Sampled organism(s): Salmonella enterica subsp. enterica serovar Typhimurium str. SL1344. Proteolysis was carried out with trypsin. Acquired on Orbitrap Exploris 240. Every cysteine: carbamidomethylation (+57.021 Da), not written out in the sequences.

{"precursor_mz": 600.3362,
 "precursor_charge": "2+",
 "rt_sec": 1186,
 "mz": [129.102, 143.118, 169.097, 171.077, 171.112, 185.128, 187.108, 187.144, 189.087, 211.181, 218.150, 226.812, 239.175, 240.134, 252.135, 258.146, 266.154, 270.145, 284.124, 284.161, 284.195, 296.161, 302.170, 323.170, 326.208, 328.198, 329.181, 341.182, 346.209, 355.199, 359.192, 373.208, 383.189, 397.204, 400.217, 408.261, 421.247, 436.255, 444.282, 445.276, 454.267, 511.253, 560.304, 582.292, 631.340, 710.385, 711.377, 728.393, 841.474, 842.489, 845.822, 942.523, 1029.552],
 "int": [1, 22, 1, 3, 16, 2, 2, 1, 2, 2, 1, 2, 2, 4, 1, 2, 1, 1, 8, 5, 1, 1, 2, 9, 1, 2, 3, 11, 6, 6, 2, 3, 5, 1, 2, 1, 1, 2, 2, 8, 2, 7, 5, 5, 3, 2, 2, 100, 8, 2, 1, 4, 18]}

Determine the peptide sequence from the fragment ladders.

For precursor m/z 600.3362 and charge 2+: neutral mass 1198.658 Da.

y series (read from the C-terminus; start 19.018, water plus a proton):
y2 218.150: +199.132 = maybe A + K; order not shown
y3 346.209: +128.059 = Q
y4 445.276: +99.067 = V
y5 560.304: +115.028 = D
y6 631.340: +71.036 = A
y7 728.393: +97.053 = P
y8 841.474: +113.081 = L/I
y9 942.523: +101.049 = T
y10 1029.552: +87.029 = S
Delta (MH+ - last y): 170.11 = maybe A + V, or G + L/I; order not shown

b series read N-terminus first; origin at a proton (1.007):
b2 171.112: +170.105 = maybe A + V, or G + L/I; order not shown
b3 258.146: +87.034 = S
b4 359.192: +101.046 = T

Partial sequence: [170.105]STLPADVQ[199.132]. Leu and Ile weigh the same, so both are written L.

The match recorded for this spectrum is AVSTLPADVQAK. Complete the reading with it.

170.105: AV, 170.106 by calculation
199.132: AK, 199.132 by calculation
Total: 1198.656 Da calculated, 1198.658 Da from the precursor.

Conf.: 0.99
Peak annotations: 218.150 y2, 346.209 y3, 445.276 y4, 560.304 y5, 631.340 y6, 728.393 y7, 841.474 y8, 942.523 y9, 1029.552 y10, 171.112 b2, 258.146 b3, 359.192 b4, 129.102 y1-H2O, 328.198 y3-H2O, 329.181 y3-NH3, 710.385 y7-H2O, 240.134 b3-H2O, 341.182 b4-H2O, 454.267 b5-H2O, 143.118 a2, 169.097 int. PA, 171.077 int. ST-H2O, 187.108 int. VS, 189.087 int. ST, 284.124 int. PAD, 284.161 int. STL-H2O, 302.170 int. STL, 383.189 int. PADV, 397.204 int. LPAD, 511.253 int. PADVQ, 582.292 int. PADVQA